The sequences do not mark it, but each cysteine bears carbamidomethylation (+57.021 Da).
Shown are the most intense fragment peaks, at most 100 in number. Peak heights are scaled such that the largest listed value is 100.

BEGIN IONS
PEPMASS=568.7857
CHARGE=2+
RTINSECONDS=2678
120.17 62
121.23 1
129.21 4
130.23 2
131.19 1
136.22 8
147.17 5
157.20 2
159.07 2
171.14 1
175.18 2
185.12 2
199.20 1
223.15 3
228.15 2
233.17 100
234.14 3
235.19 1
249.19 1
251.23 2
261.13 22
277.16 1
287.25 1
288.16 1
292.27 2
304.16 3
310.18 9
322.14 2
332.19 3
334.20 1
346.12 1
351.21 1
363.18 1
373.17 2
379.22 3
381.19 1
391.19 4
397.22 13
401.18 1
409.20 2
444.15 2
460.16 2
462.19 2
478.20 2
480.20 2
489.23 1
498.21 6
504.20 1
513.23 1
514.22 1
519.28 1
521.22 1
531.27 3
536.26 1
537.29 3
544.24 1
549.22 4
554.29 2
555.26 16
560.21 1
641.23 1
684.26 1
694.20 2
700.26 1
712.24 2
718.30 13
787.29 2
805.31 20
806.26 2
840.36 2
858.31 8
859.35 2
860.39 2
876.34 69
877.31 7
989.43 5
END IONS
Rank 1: FIASYGTSYK 99%
PTMs: none; Formula: C54H77N11O16; Calculated mass: 1135.5550 Da; Backbone bonds with an ion: 9 of 9; Precursor neutral mass: 1135.557 Da; Residues the ladder does not order: none
Fragment annotation: 147.17 y1, 310.18 y2, 397.22 y3, 498.21 y4, 555.26 y5, 718.30 y6, 805.31 y7, 876.34 y8, 989.43 y9, 261.13 b2, 332.19 b3, 129.21 y1-18, 379.22 y3-18, 480.20 y4-18, 537.29 y5-18, 787.29 y7-18, 858.31 y8-18, 233.17 a2, 304.16 a3, 391.19 a4, 806.26 y7 isotope, 877.31 y8 isotope

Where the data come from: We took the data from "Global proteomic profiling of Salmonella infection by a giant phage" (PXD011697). Sample species: Salmonella phage SPN3US. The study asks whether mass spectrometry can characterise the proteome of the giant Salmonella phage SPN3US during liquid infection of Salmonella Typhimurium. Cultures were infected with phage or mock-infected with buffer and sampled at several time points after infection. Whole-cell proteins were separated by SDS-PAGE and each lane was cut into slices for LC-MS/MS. The enzyme used for digestion was trypsin. Source instrument: Orbitrap Fusion Lumos. Fragment tolerance: 0.5 m/z.